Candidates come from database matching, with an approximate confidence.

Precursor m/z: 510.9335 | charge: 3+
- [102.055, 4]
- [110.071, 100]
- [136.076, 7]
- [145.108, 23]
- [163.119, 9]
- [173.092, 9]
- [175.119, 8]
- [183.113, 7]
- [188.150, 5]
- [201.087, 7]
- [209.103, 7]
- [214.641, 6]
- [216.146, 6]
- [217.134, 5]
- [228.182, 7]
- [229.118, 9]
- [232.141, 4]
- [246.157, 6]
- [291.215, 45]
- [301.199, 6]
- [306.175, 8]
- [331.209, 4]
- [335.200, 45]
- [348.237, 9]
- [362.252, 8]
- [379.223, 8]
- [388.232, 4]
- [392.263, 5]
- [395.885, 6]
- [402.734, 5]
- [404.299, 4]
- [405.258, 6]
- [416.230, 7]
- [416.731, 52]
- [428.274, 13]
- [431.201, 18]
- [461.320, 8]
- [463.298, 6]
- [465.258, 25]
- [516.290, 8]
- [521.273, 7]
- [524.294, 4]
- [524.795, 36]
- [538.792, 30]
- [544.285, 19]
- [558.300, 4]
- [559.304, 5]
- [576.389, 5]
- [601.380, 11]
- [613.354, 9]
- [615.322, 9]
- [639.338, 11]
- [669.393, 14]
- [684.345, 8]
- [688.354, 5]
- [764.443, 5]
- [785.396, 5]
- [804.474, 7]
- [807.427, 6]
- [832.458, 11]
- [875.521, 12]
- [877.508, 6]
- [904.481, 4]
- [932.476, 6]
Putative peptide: (itraq4)-HK(itraq4)DYPFHAEV, likely, 70%
Neutral mass: 1529.779 Da
Fragment ions: {"imm. E": 102.06, "imm. H": 110.07, "imm. Y": 136.08, "cleaved tag": 145.11, "y(2)-H2O": 229.12, "b(3)²⁺": 335.20, "b(4)²⁺": 416.73, "b(5)²⁺": 465.26, "b(6)²⁺": 538.79, "b(3)": 669.39, "b(4)": 832.46}

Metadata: The origin of the sample is Mus musculus. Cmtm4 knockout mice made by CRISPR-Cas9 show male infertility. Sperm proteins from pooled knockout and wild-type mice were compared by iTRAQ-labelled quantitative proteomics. Digestion protease: trypsin. The mass spectrometer was Q Exactive.